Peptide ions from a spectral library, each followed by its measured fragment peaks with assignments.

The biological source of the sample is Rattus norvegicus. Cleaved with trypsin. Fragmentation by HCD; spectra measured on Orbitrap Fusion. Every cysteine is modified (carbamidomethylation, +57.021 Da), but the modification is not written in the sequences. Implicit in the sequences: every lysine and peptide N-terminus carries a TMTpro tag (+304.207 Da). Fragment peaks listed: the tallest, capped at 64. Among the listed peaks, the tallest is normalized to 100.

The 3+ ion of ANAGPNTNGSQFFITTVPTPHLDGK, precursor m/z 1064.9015
{120.08, 24} "imm F", {173.50, 45}, {185.09, 7}, {207.12, 14} "int(PH-CO)", {212.10, 8} "int(PN)", {216.10, 10} "int(NT)", {230.17, 19}, {233.16, 10}, {233.18, 8}, {235.12, 45} "int(PH)"
{251.15, 7} "int(HL)", {267.15, 10} "int(FF-CO)", {295.14, 11} "int(FF)", {305.21, 21} "tag ion", {348.20, 10} "int(PHL)", {348.26, 10} "a1", {363.17, 7} "int(SQF)", {376.25, 35} "b1", {433.22, 8} "int(PTPH)", {437.26, 29} "y5 2+"
{442.25, 9}, {451.32, 22} "y1", {456.75, 13}, {463.23, 21} "int(PHLD)", {465.75, 35}, {485.79, 43} "y6 2+", {490.29, 41} "b2", {508.34, 100} "y2", {513.77, 9}, {533.34, 15} "a3"
{541.30, 10}, {542.28, 8}, {542.77, 18}, {551.28, 67}, {561.33, 59} "b3", {576.79, 8}, {577.28, 15}, {584.83, 9} "y8 2+", {585.79, 17}, {594.31, 9}
{594.80, 10}, {618.35, 95} "b4", {623.37, 62} "y3", {632.80, 8}, {640.82, 9}, {641.31, 19}, {649.82, 18}, {650.32, 20}, {661.33, 7} "int(PTPHLD)", {723.36, 7}
{723.85, 25}, {732.36, 56}, {736.45, 58} "y4", {829.45, 43} "b6", {873.51, 22} "y5", {930.50, 15} "b7", {970.56, 70} "y6", {1044.54, 28} "b8", {1101.56, 10} "b9", {1168.66, 50} "y8"
{1170.58, 7} "b10-H2O", {1188.59, 17} "b10", {1316.65, 8} "b11", {1463.72, 7} "b12"
Match confidence: near certain

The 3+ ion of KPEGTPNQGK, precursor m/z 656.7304
{175.12, 48}, {175.16, 10}, {212.10, 23}, {226.16, 49}, {230.17, 100}, {232.18, 21}, {248.19, 19}, {276.22, 58}, {277.19, 31}, {279.20, 20}
{284.13, 6} "int(PEG)", {303.20, 6}, {305.21, 88} "tag ion", {321.21, 18}, {322.24, 25}, {323.23, 7}, {348.26, 20}, {355.27, 28}, {369.26, 40} "b1 2+", {376.25, 19}
{385.17, 8} "int(PEGT)", {388.29, 44}, {393.28, 33}, {420.24, 6}, {424.25, 7} "y5 2+", {449.31, 9}, {451.32, 53} "y1", {482.31, 7} "b3 2+", {508.34, 71} "y2", {510.82, 18} "b4 2+"
{539.33, 7}, {547.35, 22}, {561.35, 19} "b5 2+", {564.33, 7}, {577.38, 20}, {581.39, 22}, {582.40, 41}, {592.33, 7}, {608.36, 45}, {618.33, 7}
{619.37, 23} "y3-NH3", {636.40, 23} "y3", {648.35, 7}, {666.89, 8} "b7 2+", {692.38, 8}, {705.36, 8}, {709.52, 19} "a1", {722.39, 31}, {737.52, 60} "b1", {750.44, 10} "y4"
{792.41, 8}, {802.47, 7}, {847.50, 81} "y5", {907.53, 7}, {922.47, 6}, {1005.57, 10} "y7", {1071.52, 10}, {1152.57, 19}, {1153.57, 33}, {1155.58, 22}
{1156.58, 37}, {1157.58, 38}, {1158.58, 49}, {1231.66, 31} "y9"
Match confidence: near certain